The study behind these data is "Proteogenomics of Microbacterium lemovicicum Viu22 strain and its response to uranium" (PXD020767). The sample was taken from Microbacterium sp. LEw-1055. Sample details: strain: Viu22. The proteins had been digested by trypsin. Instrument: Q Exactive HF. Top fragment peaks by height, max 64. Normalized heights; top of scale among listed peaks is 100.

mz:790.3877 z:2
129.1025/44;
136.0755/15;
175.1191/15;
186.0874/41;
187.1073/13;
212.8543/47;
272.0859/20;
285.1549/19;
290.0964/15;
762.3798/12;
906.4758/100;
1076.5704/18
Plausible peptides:
- SSDVDGIGGTQAGFIR | 90%
Modified residues: none
Calculated mass: 1578.7638 Da
Precursor error: -1.9 ppm
Share of listed intensity explained: 52%
Cleavages seen: 4 of 15
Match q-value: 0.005
Order not shown by the fragments: S1-D3, V4-D5, G6-I7, G8-I15
Fragment assignments:
y1 175.1191
y9 906.4758
y11 1076.5704
b3 290.0964
b3-H2O 272.0859
int GIGG 285.1549